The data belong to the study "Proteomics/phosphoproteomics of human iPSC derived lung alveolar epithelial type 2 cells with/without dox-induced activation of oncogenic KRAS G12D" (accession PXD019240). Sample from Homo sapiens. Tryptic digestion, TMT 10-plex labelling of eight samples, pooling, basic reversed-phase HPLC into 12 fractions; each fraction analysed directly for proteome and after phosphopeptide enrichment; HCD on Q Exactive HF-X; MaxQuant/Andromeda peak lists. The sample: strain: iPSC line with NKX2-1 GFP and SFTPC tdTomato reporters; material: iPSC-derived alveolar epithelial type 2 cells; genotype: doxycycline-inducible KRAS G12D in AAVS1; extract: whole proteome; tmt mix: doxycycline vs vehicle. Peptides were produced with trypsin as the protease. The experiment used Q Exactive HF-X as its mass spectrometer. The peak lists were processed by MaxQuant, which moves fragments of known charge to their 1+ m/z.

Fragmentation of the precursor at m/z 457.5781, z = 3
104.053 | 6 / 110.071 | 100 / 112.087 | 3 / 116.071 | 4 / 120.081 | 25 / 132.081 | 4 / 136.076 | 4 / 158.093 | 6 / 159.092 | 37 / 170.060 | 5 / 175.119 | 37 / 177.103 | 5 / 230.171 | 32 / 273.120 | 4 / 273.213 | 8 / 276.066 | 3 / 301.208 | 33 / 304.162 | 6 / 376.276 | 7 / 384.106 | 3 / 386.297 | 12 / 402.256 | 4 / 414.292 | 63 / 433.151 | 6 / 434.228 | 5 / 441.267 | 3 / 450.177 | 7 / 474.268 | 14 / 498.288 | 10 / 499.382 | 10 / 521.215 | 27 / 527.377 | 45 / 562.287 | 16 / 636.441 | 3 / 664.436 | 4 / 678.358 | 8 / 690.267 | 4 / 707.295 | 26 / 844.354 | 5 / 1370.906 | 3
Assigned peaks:
- 175.119: y1 +R
- 450.177: y3 +C(+57.02)D
- 521.215: y4 +A
- 707.295: y5 +W
- 844.354: y6 +H
- 301.208: b1 +(+229.16)-A
- 414.292: b2 +L
- 527.377: b3 +L
- 664.436: b4 +H
- 158.093: y1-NH3
- 273.120: y2-NH3
- 433.151: y3-NH3
- 690.267: y5-NH3
- 273.213: a1
- 386.297: a2
- 499.382: a3
- 636.441: a4
- 276.066: int. C(+57.02)D
- 110.071: immonium H
- 112.087: immonium R-NH3
- 159.092: immonium W
- 230.171: cleaved tag
Possible peptides:
  (+229.16)-ALLHWAC(+57.02)DR	near certain
Chemical formula: C58[13C]4H96N17[15N]O15S | Calculated mass: 1369.7128 Da | Mass error: -0.2 ppm | Bonds covered: 7 of 8